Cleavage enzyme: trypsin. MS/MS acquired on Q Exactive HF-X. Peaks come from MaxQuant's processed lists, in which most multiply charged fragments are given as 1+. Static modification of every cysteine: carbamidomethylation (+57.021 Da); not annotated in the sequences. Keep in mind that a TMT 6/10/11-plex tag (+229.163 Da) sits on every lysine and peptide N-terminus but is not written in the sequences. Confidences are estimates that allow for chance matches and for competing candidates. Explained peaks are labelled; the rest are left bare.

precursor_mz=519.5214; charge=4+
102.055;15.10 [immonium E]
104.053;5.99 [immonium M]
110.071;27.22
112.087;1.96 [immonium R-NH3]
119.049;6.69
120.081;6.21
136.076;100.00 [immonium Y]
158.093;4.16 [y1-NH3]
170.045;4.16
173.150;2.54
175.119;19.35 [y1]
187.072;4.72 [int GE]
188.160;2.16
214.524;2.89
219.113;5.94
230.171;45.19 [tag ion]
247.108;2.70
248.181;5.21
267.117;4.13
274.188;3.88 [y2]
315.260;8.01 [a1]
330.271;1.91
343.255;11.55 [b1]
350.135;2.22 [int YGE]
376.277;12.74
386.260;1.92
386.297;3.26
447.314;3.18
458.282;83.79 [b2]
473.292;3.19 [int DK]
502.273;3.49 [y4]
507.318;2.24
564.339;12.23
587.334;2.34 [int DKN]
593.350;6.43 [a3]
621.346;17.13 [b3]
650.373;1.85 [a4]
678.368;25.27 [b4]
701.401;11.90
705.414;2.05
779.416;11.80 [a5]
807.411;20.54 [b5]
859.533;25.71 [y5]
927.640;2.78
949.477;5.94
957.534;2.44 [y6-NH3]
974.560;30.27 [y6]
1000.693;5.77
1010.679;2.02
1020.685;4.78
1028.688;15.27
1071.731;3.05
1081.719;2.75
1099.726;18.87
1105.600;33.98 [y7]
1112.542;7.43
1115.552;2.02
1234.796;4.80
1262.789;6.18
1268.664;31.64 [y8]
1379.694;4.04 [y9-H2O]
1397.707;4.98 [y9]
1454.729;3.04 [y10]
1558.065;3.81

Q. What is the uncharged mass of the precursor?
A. 2074.056 Da, found by subtracting 1.00728 from the m/z and multiplying the difference by 4.

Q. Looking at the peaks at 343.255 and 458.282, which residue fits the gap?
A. The observed gap, 115.027, agrees with the residue mass of aspartate (D), 115.027.

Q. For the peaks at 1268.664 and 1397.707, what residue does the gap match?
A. gap=129.043; residue=glutamate (E); residue mass=129.043

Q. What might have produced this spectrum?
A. IDYGEYMDKNNVR
Chance of being right: 99%

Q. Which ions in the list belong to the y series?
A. y1, y2, y4, y5, y6, y7, y8, y9 and y10.

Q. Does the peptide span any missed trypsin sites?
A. Yes: after K9 (1 in all).